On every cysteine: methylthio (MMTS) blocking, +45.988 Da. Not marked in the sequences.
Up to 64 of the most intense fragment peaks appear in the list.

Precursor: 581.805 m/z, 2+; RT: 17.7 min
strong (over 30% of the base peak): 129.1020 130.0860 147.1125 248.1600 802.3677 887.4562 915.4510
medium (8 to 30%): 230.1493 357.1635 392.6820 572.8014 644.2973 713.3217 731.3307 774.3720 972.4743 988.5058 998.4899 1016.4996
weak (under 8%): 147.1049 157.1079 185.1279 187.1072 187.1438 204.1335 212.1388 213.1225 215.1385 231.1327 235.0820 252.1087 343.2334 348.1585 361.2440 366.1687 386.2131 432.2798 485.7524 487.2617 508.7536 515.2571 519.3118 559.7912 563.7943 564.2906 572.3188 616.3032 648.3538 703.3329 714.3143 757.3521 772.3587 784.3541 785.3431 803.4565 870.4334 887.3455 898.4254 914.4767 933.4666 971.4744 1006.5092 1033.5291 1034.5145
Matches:
1. RTQEESALTK (0.99)
Modifications: none; Formula: C47H83N15O19; Calculated monoisotopic mass: 1161.5990 Da; Share of listed intensity explained: 89%; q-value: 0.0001; Measured neutral mass: 1161.595 Da; Stretches of unproven order: T2-Q3
Fragment matches: 147.11 y1 +K, 248.16 y2 +T, 361.24 y3 +L, 432.28 y4 +A, 519.31 y5 +S, 648.35 y6 +E, 1006.51 y9 +TQE, 386.21 b3 +RTQ, 515.26 b4 +E, 644.30 b5 +E, 731.33 b6 +S, 366.17 b6^2, 802.37 b7 +A, 915.45 b8 +L, 1016.50 b9 +T, 508.75 b9^2, 129.10 y1-H2O, 130.09 y1-NH3, 230.15 y2-H2O, 231.13 y2-NH3, 343.23 y3-H2O, 713.32 b6-H2O, 357.16 b6-H2O^2, 784.35 b7-H2O, 785.34 b7-NH3, 392.68 b7-H2O^2, 898.43 b8-NH3, 998.49 b9-H2O, 487.26 a4, 616.30 a5, 703.33 a6, 774.37 a7, 887.46 a8, 988.51 a9, 572.80 parent-H2O^2, 185.13 int. AL, 187.14 int. LT-CO, 215.14 int. LT

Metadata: The sample was taken from Marchantia polymorpha. enzyme=trypsin. Acquisition details: instrument Orbitrap Exploris 480, fragmentation HCD.